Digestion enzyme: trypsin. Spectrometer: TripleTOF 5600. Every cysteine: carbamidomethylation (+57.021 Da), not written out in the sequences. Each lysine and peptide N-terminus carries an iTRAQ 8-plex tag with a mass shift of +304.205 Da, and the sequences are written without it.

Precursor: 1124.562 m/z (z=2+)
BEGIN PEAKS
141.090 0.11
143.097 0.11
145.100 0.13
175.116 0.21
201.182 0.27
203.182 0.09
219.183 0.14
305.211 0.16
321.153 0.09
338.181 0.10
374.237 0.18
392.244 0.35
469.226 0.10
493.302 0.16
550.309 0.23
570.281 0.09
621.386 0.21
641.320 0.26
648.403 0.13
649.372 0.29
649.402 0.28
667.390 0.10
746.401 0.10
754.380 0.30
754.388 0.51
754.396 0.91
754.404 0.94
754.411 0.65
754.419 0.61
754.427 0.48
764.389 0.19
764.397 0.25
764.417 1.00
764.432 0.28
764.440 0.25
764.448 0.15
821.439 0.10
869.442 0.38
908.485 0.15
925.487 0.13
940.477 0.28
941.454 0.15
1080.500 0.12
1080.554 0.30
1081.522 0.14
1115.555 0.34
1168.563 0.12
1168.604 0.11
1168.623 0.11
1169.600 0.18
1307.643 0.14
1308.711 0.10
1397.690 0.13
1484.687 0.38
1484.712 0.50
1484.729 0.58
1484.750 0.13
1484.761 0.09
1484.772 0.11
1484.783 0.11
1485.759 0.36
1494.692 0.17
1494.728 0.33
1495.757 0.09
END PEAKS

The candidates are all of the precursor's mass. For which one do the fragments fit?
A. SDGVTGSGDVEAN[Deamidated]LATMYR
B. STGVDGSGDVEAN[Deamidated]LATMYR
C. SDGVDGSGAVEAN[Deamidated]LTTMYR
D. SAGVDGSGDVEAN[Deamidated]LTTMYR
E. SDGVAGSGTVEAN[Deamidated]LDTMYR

Option B: STGVDGSGDVEAN[Deamidated]LATMYR.

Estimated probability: 0.98
Peaks accounted for: {"175.12": "y1+", "305.21": "tag ion", "321.15": "y2-NH3+", "338.18": "y2+", "392.24": "b1+", "469.23": "y3+", "493.30": "b2+", "550.31": "b3+", "570.28": "y4+", "621.39": "a4+", "641.32": "y5+", "649.37": "b4+", "746.40": "b5-H2O+", "754.39": "y6+", "764.42": "b5+", "821.44": "b6+", "1080.50": "b9+", "1115.56": "prec-H2O++", "1168.56": "y10+", "1484.69": "y14+", "1494.69": "b13+"}